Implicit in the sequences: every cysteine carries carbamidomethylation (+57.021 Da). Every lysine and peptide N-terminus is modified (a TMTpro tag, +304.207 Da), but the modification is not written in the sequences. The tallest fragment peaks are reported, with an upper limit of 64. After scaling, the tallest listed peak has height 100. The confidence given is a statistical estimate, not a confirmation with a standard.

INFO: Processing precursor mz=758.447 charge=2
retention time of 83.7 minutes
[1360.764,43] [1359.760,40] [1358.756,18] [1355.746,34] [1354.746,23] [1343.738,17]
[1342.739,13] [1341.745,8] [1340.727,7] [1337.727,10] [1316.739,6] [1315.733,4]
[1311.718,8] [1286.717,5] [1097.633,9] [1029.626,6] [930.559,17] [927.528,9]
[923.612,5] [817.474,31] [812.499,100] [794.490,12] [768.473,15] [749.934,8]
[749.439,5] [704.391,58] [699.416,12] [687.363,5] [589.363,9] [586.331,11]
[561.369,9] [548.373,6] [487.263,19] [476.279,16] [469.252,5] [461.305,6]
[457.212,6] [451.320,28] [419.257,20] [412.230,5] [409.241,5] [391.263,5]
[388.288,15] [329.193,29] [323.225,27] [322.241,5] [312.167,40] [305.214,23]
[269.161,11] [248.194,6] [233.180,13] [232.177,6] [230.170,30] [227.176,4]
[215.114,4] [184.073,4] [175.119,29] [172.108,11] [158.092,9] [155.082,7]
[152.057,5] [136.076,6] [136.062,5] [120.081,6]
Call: NGIDILVGTPGR
How sure: 99%
Other possibilities: -
Chemical formula: C60[13C]7H115N17[15N]2O20 | Calculated monoisotopic mass: 1514.8741 Da | Matched intensity: 53% | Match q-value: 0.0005 | Neutral mass: 1514.879 Da | Order not shown by the fragments: G8-T9, P10-G11
Ions assigned: {"175.119": "y1", "329.193": "y3", "487.263": "y5", "586.331": "y6", "699.416": "y7", "812.499": "y8", "927.528": "y9", "1097.633": "y11", "419.257": "b1", "476.279": "b2", "589.363": "b3", "704.391": "b4", "817.474": "b5", "930.559": "b6", "1029.626": "b7", "158.092": "y1-17", "215.114": "y2-17", "312.167": "y3-17", "412.230": "y4-18", "469.252": "y5-18", "794.490": "y8-18", "687.363": "b4-17", "391.263": "a1", "561.369": "a3", "749.439": "parent-18(2+)", "749.934": "parent-17(2+)", "155.082": "internal PG", "227.176": "internal IL", "305.214": "intact tag"}

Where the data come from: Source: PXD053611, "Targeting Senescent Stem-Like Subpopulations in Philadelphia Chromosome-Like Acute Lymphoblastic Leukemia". The material is from Mus musculus. Recorded for this sample: run type: fraction series; material: leukemia cells from xenograft; health: CRLF2-rearranged Ph-like B-cell acute lymphoblastic leukemia; treatment: ruxolitinib in vivo; extract: TiO2 phosphopeptide enrichment; mixed channels: ruxolitinib 0, 3, 7, 28, 56 days in two xenograft models; fraction: 18. The digesting enzyme was trypsin. These are HCD spectra acquired on Q Exactive HF.